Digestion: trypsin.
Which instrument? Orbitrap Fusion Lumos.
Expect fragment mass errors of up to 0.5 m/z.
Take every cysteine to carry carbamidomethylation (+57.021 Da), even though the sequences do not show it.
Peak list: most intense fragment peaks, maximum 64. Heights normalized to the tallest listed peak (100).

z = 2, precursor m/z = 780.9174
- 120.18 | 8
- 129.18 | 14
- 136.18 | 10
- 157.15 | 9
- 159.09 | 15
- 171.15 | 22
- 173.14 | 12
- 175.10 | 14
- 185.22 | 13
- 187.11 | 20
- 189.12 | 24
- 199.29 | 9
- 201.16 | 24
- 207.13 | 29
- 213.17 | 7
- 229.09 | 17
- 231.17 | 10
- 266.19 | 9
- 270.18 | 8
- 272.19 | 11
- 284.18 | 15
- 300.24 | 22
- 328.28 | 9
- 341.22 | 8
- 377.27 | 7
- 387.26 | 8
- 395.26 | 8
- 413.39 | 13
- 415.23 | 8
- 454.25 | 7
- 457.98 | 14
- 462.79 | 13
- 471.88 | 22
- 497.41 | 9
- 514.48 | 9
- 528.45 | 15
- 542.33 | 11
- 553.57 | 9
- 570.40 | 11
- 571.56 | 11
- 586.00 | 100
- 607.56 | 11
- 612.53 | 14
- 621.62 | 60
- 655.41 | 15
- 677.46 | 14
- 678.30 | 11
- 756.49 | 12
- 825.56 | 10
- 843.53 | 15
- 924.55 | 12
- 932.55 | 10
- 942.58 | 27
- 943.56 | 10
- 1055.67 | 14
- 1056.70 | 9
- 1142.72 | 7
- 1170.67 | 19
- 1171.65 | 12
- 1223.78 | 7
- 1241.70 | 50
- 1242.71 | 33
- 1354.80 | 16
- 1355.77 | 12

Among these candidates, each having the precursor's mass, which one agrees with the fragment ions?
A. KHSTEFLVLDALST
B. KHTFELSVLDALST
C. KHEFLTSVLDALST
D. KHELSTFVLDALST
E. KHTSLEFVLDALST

Answer: C
Count the b and y ions that match: 15 for A, 16 for B, 18 for C, 15 for D and 15 for E.

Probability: 99%
Fragment annotation: 189.12 y_2-H2O | 207.13 y_2 | 266.19 b_2 | 377.27 b_3-H2O | 395.26 b_3 | 471.88 b_8^2+ | 528.45 b_9^2+ | 542.33 b_4 | 586.00 b_10^2+ | 621.62 b_11^2+ | 655.41 b_5 | 756.49 b_6 | 825.56 b_7-H2O | 843.53 b_7 | 924.55 b_8-H2O | 942.58 b_8 | 943.56 b_8 isotope | 1055.67 b_9 | 1056.70 b_9 isotope | 1142.72 a_10 | 1170.67 b_10 | 1171.65 b_10 isotope | 1223.78 b_11-H2O | 1241.70 b_11 | 1242.71 b_11 isotope | 1354.80 b_12 | 1355.77 b_12 isotope